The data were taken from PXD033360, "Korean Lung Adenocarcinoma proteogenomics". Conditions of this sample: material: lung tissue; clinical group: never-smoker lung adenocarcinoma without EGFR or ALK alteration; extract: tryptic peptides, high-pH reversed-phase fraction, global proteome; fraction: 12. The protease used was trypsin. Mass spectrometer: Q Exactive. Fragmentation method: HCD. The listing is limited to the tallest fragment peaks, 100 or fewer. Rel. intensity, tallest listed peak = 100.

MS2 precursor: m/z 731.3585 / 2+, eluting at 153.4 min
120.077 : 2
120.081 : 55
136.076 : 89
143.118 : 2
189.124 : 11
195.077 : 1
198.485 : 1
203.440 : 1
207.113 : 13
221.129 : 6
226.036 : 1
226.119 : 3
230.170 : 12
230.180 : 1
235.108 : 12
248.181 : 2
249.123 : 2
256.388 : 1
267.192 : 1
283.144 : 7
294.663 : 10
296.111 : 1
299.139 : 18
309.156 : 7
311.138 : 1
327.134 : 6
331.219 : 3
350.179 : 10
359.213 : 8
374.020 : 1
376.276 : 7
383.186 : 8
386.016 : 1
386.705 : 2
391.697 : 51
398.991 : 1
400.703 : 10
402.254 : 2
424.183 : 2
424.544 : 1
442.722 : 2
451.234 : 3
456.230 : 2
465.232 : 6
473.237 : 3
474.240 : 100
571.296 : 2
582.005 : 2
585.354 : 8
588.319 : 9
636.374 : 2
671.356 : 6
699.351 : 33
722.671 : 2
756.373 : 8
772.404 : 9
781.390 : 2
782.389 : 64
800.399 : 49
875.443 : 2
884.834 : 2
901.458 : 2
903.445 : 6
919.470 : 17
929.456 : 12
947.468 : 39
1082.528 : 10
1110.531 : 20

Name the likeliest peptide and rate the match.
(+229.16)-EDPQTFYYAV
Certainty: 99%

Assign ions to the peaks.
120.08  immonium F
136.08  immonium Y
189.12  y2
207.11  internal YA-CO
221.13  internal TF-CO
226.12  internal PQ
230.17  intact tag
235.11  internal YA
249.12  internal TF
283.14  internal FY-CO
299.14  internal YY-CO
311.14  internal FY
327.13  internal YY
331.22  a1
359.21  b1
456.23  b2-H2O
474.24  b2
571.30  b3
671.36  a4
699.35  b4
772.40  a5
782.39  b5-H2O
800.40  b5
919.47  a6
929.46  b6-H2O
947.47  b6
1110.53  b7

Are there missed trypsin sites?
None.

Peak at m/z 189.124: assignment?
The ion y2 accounts for m/z 189.124: the last 2 residues (AV), charge 1+.

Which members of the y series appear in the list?
y2.

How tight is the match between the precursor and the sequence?
The expected m/z is 731.3586, making the error -0.1 ppm.